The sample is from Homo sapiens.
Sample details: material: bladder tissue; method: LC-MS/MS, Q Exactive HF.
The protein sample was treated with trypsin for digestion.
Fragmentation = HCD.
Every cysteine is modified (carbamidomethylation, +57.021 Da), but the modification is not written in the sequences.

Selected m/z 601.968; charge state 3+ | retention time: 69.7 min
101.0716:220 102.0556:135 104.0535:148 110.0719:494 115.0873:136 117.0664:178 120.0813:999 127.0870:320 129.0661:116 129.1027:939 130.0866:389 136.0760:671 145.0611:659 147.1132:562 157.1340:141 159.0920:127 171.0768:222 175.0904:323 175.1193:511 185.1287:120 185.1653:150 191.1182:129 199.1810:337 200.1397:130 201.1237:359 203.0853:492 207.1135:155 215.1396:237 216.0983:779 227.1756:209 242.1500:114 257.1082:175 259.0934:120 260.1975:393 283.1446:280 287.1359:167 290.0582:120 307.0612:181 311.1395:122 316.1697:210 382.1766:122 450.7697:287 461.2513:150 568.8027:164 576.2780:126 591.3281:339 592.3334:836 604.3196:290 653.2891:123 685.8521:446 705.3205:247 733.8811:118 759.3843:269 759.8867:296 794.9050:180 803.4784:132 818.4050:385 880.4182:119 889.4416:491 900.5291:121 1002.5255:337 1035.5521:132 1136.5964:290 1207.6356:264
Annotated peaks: y1 = 147.1132, y2 = 260.1975, y8 = 1035.5521, y9 = 1136.5964, y9^2 = 568.8027, y10 = 1207.6356, y10^2 = 604.3196, y11^2 = 685.8521, y12^2 = 759.3843, y13^2 = 794.9050, b2 = 145.0611, b3 = 216.0983, b4 = 287.1359, y1-H2O = 129.1027, y1-NH3 = 130.0866, a2 = 117.0664, int(AFY) = 382.1766, immonium E = 102.0556, immonium F = 120.0813, immonium Y = 136.0760, y12^2 iso1 = 759.8867
Assignment: SGAAFYATEDDRFILK
ID confidence: 99%
Modified residues: none
Elemental formula: C82H122N20O26
Cleavages seen: 9 of 15
Source protein: 1-phosphatidylinositol 3-phosphate 5-kinase (PIKFYVE, Q9Y2I7)
Residues: 1862-1877
Measured neutral mass: 1802.882 Da
Stretches of unproven order: S1-G2, E9-I14
Looks chimeric with: AMLAIEDWQK (2+, m/z 602.80): b2 = 203.0853, b3 = 316.1697, y3 = 461.2513, y4 = 576.2780, y5 = 705.3205, y6 = 818.4050, y7 = 889.4416, y8 = 1002.5255